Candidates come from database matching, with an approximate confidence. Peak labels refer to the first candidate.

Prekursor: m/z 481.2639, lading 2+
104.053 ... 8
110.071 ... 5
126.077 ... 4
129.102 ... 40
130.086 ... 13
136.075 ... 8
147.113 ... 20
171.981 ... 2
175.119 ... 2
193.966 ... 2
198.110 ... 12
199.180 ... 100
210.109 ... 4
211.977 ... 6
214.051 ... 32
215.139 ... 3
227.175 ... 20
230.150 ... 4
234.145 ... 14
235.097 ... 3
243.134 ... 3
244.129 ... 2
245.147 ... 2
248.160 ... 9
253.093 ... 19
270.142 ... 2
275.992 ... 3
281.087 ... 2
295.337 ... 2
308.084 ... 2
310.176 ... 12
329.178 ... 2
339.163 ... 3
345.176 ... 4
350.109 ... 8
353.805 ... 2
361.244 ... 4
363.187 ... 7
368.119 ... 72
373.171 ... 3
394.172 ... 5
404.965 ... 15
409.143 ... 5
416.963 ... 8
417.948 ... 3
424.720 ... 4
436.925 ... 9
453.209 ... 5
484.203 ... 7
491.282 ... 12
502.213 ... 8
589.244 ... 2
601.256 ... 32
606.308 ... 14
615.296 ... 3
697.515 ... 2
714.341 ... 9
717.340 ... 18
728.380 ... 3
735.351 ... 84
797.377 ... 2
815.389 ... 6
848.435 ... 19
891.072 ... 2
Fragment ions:
- y1 +K, 147.113
- y2 +S, 234.145
- y3 +E, 363.187
- y4 +K, 491.282
- y5 +D, 606.308
- y6 +E, 735.351
- y7 +I, 848.435
- y7(2+), 424.720
- b2 +LI, 227.175
- b6, 728.380
- y1-H2O, 129.102
- y1-NH3, 130.086
- y3-H2O, 345.176
- y6-H2O, 717.340
- a2, 199.180
- int(IE-CO), 215.139
- int(IE), 243.134
- int(DK), 244.129
- int(EDK), 373.171
- int(EDKE), 502.213
Potential peptides:
1) LIEDKESK (99%)
Calculated monoisotopic mass: 960.5128 Da
Mass error: +0.5 ppm
Matched intensity: 52%
Cleavages seen: 7 of 7
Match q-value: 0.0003

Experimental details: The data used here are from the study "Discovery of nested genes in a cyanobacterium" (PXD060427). The sample under study is from Synechocystis sp. PCC 6803. Recorded for this sample: strain: PCC 6803; material: cells; genotype: wild type with plasmid pVZ322S expressing Slr1079-3xFLAG; treatment: bait: Slr1079-3xFLAG; time: 24 h after rhamnose induction; medium: CD medium (high-density cultivation); extract: anti-FLAG co-immunoprecipitation eluate. Proteolysis was carried out with trypsin. The instrument was Q Exactive HF. Where isotope peaks gave a fragment's charge, it was converted to its singly charged m/z.